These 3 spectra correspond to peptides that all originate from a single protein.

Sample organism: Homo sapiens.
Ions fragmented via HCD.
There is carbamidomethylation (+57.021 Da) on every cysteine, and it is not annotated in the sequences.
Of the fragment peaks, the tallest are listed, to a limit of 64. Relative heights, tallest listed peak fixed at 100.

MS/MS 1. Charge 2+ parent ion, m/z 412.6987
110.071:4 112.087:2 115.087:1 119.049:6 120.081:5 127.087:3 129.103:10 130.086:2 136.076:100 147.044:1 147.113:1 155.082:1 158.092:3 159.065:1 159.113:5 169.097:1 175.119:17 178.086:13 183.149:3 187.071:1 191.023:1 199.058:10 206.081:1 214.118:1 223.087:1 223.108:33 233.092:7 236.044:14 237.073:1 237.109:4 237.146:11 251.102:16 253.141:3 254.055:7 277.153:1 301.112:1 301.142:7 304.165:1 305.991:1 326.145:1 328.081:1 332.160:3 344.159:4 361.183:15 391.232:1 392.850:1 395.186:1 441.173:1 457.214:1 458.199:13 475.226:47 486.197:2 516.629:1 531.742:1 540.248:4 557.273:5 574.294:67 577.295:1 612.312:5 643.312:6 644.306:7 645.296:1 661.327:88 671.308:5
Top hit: YSVNGER (firm)
Fragment ions: [(175.119, "y1"), (304.165, "y2"), (361.183, "y3"), (475.226, "y4"), (574.294, "y5"), (661.327, "y6"), (251.102, "b2"), (158.092, "y1-NH3"), (344.159, "y3-NH3"), (457.214, "y4-H2O"), (458.199, "y4-NH3"), (557.273, "y5-NH3"), (643.312, "y6-H2O"), (644.306, "y6-NH3"), (233.092, "b2-H2O"), (332.160, "b3-H2O"), (223.108, "a2"), (187.071, "int. GE"), (214.118, "int. VN"), (301.112, "int. NGE"), (112.087, "R-NH3 immonium"), (136.076, "Y immonium")]

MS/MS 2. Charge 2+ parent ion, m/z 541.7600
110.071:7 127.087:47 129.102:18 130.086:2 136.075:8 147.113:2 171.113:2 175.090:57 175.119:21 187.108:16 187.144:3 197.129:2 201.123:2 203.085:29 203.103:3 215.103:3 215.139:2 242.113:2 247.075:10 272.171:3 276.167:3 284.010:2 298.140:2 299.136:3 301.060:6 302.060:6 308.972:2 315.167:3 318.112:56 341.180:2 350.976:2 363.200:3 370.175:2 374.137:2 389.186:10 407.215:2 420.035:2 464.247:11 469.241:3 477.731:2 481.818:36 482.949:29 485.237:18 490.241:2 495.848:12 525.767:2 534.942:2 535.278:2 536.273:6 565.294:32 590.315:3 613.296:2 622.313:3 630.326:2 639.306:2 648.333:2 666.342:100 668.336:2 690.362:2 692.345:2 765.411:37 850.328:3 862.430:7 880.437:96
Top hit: AMDVTTTSTR (firm)
Fragment ions: [(175.119, "y1"), (276.167, "y2"), (363.200, "y3"), (464.247, "y4"), (565.294, "y5"), (666.342, "y6"), (765.411, "y7"), (880.437, "y8"), (203.085, "b2"), (318.112, "b3"), (648.333, "y6-H2O"), (862.430, "y8-H2O"), (175.090, "a2"), (187.108, "int. DV-CO"), (201.123, "int. VT"), (203.103, "int. TT"), (215.103, "int. DV"), (247.075, "int. MD")]

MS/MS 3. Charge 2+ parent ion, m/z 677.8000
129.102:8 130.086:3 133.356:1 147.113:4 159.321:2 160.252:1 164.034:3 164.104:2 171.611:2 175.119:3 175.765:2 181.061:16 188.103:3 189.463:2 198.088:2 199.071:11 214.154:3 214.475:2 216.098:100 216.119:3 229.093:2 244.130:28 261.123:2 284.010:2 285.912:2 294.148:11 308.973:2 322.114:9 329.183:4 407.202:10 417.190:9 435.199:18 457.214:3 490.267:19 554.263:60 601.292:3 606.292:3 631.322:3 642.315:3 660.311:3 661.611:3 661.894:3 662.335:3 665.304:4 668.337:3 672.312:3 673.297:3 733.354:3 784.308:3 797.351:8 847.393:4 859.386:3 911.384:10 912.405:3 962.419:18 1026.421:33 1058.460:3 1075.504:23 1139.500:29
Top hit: SQIDNNEPYM(+15.99)K (firm)
Fragment ions: [(147.113, "y1"), (294.148, "y2"), (457.214, "y3"), (554.263, "y4"), (797.351, "y6"), (911.384, "y7"), (1026.421, "y8"), (1139.500, "y9"), (216.098, "b2"), (329.183, "b3"), (129.102, "y1-H2O"), (130.086, "y1-NH3"), (490.267, "y4-CH4SO"), (665.304, "y5-H2O"), (733.354, "y6-CH4SO"), (847.393, "y7-CH4SO"), (962.419, "y8-CH4SO"), (1075.504, "y9-CH4SO"), (198.088, "b2-H2O"), (199.071, "b2-NH3"), (784.308, "b7-NH3"), (188.103, "a2"), (229.093, "int. NN"), (261.123, "int. PY")]

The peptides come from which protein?
Eukaryotic translation initiation factor 3 subunit I (EIF3I, Q13347).

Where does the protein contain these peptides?
YSVNGER (38-44), SQIDNNEPYMK (131-141), AMDVTTTSTR (252-261).

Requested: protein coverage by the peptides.
28 of the 325 residues, or 9%.